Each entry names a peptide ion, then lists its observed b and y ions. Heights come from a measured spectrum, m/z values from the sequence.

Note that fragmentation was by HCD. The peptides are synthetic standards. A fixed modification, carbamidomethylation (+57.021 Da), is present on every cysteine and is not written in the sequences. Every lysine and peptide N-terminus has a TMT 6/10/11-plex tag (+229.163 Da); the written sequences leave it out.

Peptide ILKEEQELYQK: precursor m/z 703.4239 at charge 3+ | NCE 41
343.254=81.98 = b1
376.276=79.98 = y1
407.302=15.00 = b3++
456.338=40.99 = b2
471.823=30.00 = b4++
504.334=56.01 = y2
536.344=49.00 = b5++
600.374=68.02 = b6++
664.895=100.00 = b7++
667.398=58.98 = y3
721.437=22.00 = b8++
780.482=30.00 = y4
802.969=6.00 = b9++
813.596=9.00 = b3
826.967=6.00 = y9++
866.998=3.00 = b10++
883.509=8.00 = y10++
909.524=15.00 = y5
942.639=11.00 = b4
1037.583=9.00 = y6
1071.681=15.00 = b5
1166.625=6.00 = y7
1199.740=8.00 = b6
1295.668=8.00 = y8
1328.783=14.00 = b7
1441.867=3.00 = b8

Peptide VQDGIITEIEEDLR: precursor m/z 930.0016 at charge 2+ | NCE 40
175.119=25.00 = y1
288.203=100.00 = y2
329.239=23.00 = b1
403.230=6.00 = y3
457.297=10.00 = b2
532.273=6.00 = y4
572.324=27.00 = b3
629.346=16.00 = b4
661.315=2.00 = y5
742.430=20.00 = b5
774.399=6.00 = y6
855.514=8.00 = b6
903.442=1.00 = y7
956.561=3.00 = b7
1004.490=3.00 = y8
1085.604=5.00 = b8
1117.573=2.00 = y9
1287.679=9.00 = y11
1402.706=1.00 = y12

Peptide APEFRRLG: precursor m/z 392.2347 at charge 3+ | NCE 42
189.123=3.00 = y2
251.166=3.00 = y4++
301.207=100.00 = b1
324.701=22.00 = y5++
345.224=11.00 = y3
398.260=4.00 = b2
415.740=2.00 = b5++
437.748=9.00 = y7++
527.303=10.00 = b3

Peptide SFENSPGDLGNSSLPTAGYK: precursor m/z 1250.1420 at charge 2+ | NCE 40
317.202=35.01 = b1
376.276=52.98 = y1
464.271=23.00 = b2
539.339=16.00 = y2
593.313=39.99 = b3
596.361=39.99 = y3
667.398=25.00 = y4
707.356=52.98 = b4
768.445=11.00 = y5
794.388=40.99 = b5
865.498=100.00 = y6
948.462=6.00 = b7
978.582=10.00 = y7
1063.489=46.00 = b8
1152.646=7.00 = y9
1176.573=9.00 = b9
1233.595=8.00 = b10
1323.711=5.00 = y11
1347.638=6.00 = b11
1434.670=3.00 = b12
1436.795=6.00 = y12

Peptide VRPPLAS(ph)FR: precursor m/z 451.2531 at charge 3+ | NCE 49
175.119=100.00 = y1
243.174=9.00 = b2++
245.096=6.00 = y3++
291.700=14.00 = b3++
322.187=23.00 = y2
329.239=62.99 = b1
340.226=10.00 = b4++
396.768=13.00 = b5++
432.287=9.00 = b6++
485.340=5.00 = b2
679.445=4.00 = b4